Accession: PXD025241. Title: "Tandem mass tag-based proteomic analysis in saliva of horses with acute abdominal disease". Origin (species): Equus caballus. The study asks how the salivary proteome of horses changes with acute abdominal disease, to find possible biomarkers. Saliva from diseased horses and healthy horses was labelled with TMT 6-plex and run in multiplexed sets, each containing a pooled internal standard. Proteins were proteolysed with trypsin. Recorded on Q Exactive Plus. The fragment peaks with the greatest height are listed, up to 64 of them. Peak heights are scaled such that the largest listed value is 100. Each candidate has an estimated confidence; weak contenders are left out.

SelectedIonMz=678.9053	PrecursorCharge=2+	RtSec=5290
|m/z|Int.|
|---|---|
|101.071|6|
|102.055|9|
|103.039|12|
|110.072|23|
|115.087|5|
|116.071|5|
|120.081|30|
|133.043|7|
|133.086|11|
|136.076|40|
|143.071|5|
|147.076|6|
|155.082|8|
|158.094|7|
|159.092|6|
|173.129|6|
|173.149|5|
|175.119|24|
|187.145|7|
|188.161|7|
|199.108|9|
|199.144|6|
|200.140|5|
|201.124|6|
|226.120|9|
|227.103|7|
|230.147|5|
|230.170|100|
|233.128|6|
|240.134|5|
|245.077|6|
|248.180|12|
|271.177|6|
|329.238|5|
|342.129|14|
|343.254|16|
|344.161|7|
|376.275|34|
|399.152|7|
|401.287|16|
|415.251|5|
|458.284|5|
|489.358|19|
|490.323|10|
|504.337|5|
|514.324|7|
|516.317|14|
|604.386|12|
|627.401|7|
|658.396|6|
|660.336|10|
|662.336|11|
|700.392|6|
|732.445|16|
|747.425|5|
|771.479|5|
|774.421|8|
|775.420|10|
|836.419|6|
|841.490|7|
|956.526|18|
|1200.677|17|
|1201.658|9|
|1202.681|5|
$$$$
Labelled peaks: y(1)+ +R 175.12, y(3)+ +IL 401.29, y(4)+ +D 516.32, b(2)+ +[TMT6plex]-GQ 415.25, b(3)+ +V 514.32, b(4)+ +L 627.40, b(6)+ +VD 841.49, b(7)+ +D 956.53, y(1)-NH3+ 158.09, y(2)-NH3+ 271.18, imm Q 101.07, whole tag 230.17
Candidate sequences:
1. [TMT6plex]-GQVLVDDILR [99%]
Modified residues: a TMT 6/10/11-plex tag on the N-terminus | Chemical formula: C57[13C]4H106N15[15N]O18 | Error: -1.1 ppm | Bonds covered: 6 of 9 | Protein: Fc gamma binding protein (FCGBP, A0A3Q2I7S8) | Location: 643-652 | Cleavage: one end was not made by the enzyme | Residues the ladder does not order: G1-Q2, V5-D6